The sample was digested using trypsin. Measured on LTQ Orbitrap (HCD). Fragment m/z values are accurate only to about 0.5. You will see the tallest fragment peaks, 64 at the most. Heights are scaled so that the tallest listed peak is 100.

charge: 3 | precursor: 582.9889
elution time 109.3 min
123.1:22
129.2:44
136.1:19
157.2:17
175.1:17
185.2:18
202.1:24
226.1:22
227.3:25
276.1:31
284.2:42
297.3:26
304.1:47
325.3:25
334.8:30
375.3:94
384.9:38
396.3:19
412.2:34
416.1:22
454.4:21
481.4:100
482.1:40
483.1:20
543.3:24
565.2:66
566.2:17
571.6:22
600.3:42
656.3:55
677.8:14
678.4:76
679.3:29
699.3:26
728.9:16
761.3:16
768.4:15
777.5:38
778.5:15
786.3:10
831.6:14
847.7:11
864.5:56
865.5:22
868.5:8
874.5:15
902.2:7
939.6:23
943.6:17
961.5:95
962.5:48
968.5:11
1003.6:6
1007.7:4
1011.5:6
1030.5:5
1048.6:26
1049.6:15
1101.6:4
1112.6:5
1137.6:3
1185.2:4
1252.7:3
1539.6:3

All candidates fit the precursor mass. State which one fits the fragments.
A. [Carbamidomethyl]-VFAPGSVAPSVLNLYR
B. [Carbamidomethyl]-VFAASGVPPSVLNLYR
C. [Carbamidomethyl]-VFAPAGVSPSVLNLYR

Option C, [Carbamidomethyl]-VFAPAGVSPSVLNLYR. Number of matched b and y ions: 13 for A, 12 for B and 16 for C.

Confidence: 90%
Labelled peaks:
| m/z | ion |
|---|---|
| 129.2 | a(1) |
| 136.1 | imm(Y) |
| 157.2 | b(1) |
| 175.1 | y(1) |
| 226.1 | y(3) 2+ |
| 276.1 | a(2) |
| 304.1 | b(2) |
| 375.3 | b(3) |
| 384.9 | b(8)-H2O 2+ |
| 481.4 | y(8) 2+ |
| 543.3 | b(5) |
| 565.2 | y(4) |
| 566.2 | y(4) M+1 |
| 600.3 | b(6) |
| 678.4 | y(5) |
| 679.3 | y(5) M+1 |
| 699.3 | b(7) |
| 768.4 | b(8)-H2O |
| 777.5 | y(6) |
| 778.5 | y(6) M+1 |
| 864.5 | y(7) |
| 943.6 | y(8)-H2O |
| 961.5 | y(8) |
| 962.5 | y(8) M+1 |
| 1030.5 | y(9)-H2O |
| 1048.6 | y(9) |
| 1049.6 | y(9) M+1 |